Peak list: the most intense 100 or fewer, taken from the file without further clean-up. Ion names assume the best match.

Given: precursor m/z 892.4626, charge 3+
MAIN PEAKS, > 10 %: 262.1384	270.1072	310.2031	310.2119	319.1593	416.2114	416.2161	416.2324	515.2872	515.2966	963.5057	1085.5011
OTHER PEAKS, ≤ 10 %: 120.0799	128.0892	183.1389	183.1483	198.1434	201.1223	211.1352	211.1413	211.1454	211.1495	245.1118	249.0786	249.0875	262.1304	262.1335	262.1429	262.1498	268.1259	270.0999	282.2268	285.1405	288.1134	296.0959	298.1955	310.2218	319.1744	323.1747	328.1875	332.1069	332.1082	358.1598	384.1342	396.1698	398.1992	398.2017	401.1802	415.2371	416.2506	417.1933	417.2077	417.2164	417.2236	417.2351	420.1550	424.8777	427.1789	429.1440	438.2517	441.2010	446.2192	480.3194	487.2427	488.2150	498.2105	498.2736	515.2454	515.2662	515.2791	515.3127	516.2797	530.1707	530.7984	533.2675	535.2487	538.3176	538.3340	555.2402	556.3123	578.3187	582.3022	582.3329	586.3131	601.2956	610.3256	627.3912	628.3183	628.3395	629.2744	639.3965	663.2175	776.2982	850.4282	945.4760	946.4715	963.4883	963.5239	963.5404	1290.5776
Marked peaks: 262.1384 = y(2) +DK; 319.1593 = y(3) +G; 416.2161 = y(4) +P; 515.2791 = y(5) +V; 1290.5776 = y(12); 249.0875 = b(2) +M(ox)T; 420.1550 = b(4) +NG; 850.4282 = b(8); 963.4883 = b(9) +L; 245.1118 = y(2)-NH3; 398.2017 = y(4)-H2O; 628.3183 = b(6)-H2O; 945.4760 = b(9)-H2O; 946.4715 = b(9)-NH3; 270.1072 = int(PGD); 310.2119 = int(PIV); 328.1875 = int(VLD); 332.1082 = int(DTD); 358.1598 = int(EDI); 120.0799 = imm. F
Candidate: M(ox)TNGLLFGLPIVLDTDSEDIVPGDK
Certainty: 90%
Lower-ranked matches: none in contention
Modifications: oxidation on M1 | Calculated monoisotopic mass: 2674.3412 Da | Intensity explained: 30% | Backbone bonds with an ion: 9 of 24 | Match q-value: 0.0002 | Neutral mass: 2674.366 Da | Residues whose order the peaks leave open: M1-T2, N3-G4, L5-G8, P10-L13, D14-I20, D24-K25

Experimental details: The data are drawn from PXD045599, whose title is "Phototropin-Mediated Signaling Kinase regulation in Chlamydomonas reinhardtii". The material is from Chlamydomonas reinhardtii. Enzyme: trypsin. Spectrometer: TripleTOF 5600.